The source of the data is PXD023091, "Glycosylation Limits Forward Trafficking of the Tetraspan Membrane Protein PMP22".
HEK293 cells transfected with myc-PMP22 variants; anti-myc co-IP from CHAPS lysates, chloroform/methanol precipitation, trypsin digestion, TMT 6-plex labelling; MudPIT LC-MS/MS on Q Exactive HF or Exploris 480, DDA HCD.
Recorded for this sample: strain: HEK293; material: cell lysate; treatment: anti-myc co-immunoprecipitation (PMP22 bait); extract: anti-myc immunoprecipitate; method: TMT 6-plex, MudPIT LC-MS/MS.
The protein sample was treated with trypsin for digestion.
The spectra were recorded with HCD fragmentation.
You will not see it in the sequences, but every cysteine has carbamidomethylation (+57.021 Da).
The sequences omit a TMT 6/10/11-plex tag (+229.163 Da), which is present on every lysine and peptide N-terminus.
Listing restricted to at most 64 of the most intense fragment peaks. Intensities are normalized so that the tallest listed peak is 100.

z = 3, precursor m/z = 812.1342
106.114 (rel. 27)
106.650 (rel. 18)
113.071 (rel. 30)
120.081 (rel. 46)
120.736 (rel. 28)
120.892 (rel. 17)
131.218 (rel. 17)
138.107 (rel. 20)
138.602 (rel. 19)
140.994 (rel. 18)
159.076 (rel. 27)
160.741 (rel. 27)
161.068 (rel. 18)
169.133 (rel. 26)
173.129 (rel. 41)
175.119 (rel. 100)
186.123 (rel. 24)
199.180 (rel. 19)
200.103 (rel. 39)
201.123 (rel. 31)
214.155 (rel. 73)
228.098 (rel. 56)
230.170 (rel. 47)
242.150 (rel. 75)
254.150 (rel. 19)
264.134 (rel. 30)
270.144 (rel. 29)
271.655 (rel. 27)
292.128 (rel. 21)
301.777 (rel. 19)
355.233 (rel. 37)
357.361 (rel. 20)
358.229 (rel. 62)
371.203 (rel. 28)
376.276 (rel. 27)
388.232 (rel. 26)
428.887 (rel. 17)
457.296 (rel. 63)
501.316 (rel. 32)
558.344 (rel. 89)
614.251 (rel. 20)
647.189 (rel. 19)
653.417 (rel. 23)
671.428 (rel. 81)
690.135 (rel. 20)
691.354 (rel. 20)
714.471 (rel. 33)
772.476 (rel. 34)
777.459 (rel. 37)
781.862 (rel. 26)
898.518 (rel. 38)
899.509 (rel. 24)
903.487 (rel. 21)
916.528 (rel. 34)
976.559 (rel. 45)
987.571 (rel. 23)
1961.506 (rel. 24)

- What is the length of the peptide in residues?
  21 amino acid residues.

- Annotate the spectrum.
  175.119 = y1 +R, 388.232 = y3 +NV, 501.316 = y4 +I, 777.459 = y6 +YL, 976.559 = y8 +AQ, 358.229 = b1 +Q, 457.296 = b2 +V, 558.344 = b3 +T, 671.428 = b4 +I, 772.476 = b5 +T, 916.528 = b7 +GS, 987.571 = b8 +A, 371.203 = y3-NH3, 653.417 = b4-H2O, 898.518 = b7-H2O, 899.509 = b7-NH3, 230.170 = whole tag

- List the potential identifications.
  QVTITGSAASISLAQYLINVR [almost certain]

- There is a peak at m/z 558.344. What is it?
  m/z: 558.344 | Ion: b3 | Description: the first 3 residues (QVT), charge 1+

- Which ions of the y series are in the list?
  y1, y3, y4, y6 and y8.

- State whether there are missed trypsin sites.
  Zero missed sites.

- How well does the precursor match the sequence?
  Computed m/z 812.1337, giving +0.6 ppm error.